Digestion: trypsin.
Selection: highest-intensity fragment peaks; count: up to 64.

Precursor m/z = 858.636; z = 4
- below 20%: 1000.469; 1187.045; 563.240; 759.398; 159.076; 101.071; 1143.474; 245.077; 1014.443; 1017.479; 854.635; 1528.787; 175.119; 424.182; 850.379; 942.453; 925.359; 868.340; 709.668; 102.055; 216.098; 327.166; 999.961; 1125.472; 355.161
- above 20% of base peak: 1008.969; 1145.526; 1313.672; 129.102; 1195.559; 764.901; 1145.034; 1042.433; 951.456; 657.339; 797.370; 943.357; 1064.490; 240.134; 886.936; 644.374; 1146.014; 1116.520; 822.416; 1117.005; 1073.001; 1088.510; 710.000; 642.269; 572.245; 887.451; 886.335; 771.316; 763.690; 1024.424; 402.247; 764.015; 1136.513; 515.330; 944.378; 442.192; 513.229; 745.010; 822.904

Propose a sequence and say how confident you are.
1. [Gln->pyro-Glu]-QKSDAEEDGVTGSQDEEDSKPKAEEDEILNR [0.99]

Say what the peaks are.
175.119 -> y1 +R | 402.247 -> y3 +LN | 515.330 -> y4 +I | 644.374 -> y5 +E | 759.398 -> y6 +D | 1017.479 -> y8 +EE | 1088.510 -> y9 +A | 1313.672 -> y11 +PK | 657.339 -> y11^2+ | 1528.787 -> y13 +SK | 764.901 -> y13^2+ | 822.416 -> y14^2+ +D | 886.936 -> y15^2+ +E | 951.456 -> y16^2+ +E | 1008.969 -> y17^2+ +D | 1073.001 -> y18^2+ +Q | 1116.520 -> y19^2+ +S | 1145.034 -> y20^2+ +G | 763.690 -> y20^3+ | 1195.559 -> y21^2+ +T | 797.370 -> y21^3+ | 240.134 -> b2 +[Gln->pyro-Glu]-QK | 327.166 -> b3 +S | 442.192 -> b4 +D | 513.229 -> b5 +A | 642.269 -> b6 +E | 771.316 -> b7 +E | 886.335 -> b8 +D | 943.357 -> b9 +G | 1042.433 -> b10 +V | 1143.474 -> b11 +T | 572.245 -> b11^2+ | 1000.469 -> y8-17 | 942.453 -> y16-18^2+ | 999.961 -> y17-18^2+ | 1064.490 -> y18-17^2+ | 1136.513 -> y20-17^2+ | 1187.045 -> y21-17^2+ | 424.182 -> b4-18 | 868.340 -> b8-18 | 925.359 -> b9-18 | 1024.424 -> b10-18 | 1125.472 -> b11-18 | 563.240 -> b11-18^2+ | 1014.443 -> a10 | 159.076 -> int. TG | 216.098 -> int. SQ | 245.077 -> int. ED | 101.071 -> immonium Q | 102.055 -> immonium E | 1145.526 -> y20^2+ 13C

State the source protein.
Calnexin (Canx, P35564), residues 551 to 581.

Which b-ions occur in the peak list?
b2, b3, b4, b5, b6, b7, b8, b9, b10 and b11.

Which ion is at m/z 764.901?
That's y13^2+ at m/z 764.901, in other words the last 13 residues (SKPKAEEDEILNR), charge 2+.